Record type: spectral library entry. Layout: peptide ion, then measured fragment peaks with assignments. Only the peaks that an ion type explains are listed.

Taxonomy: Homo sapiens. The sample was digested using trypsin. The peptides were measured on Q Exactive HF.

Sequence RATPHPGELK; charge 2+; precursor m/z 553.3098
[110.072,9.7%] immonium H
[112.087,5.2%] immonium R-NH3
[129.102,30.1%] y1-H2O
[147.113,24.7%] y1
[155.082,9.3%] internal-PG
[260.197,24.4%] y2
[282.156,8.9%] b5^2
[284.125,33.1%] internal-PGE
[329.195,11.5%] b3
[359.194,12.3%] b7^2
[371.232,5.7%] y3-H2O
[397.210,19.0%] internal-PGEL
[423.714,75.5%] b8^2
[480.257,24.2%] b9^2
[535.307,32.5%] a5
[543.315,57.2%] y5
[544.798,6.9%] precursor-NH3^2
[563.303,100.0%] b5
[818.429,7.1%] a8
[846.420,26.6%] b8
Confidence: good, 95%

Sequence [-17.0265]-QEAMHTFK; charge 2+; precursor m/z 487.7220
[110.071,92.3%] immonium H
[120.081,28.5%] immonium F
[129.102,100.0%] y1-H2O
[147.113,98.9%] y1
[213.087,28.3%] a2
[239.114,40.7%] internal-HT
[241.083,32.7%] b2
[266.650,14.6%] y4^2
[269.106,7.6%] internal-MH
[284.125,16.6%] a3
[294.181,28.1%] y2
[312.118,37.2%] b3
[332.168,23.4%] y5^2
[367.685,22.5%] y6^2
[370.153,10.4%] internal-MHT
[395.229,59.9%] y3
[441.192,12.9%] internal-AMHT
[478.720,18.0%] precursor-H2O^2
[532.289,53.7%] y4
[552.225,31.0%] a5
[580.214,35.0%] b5
[681.268,25.7%] b6
[734.364,22.1%] y6
[828.339,7.2%] b7
Confidence: firm, 99%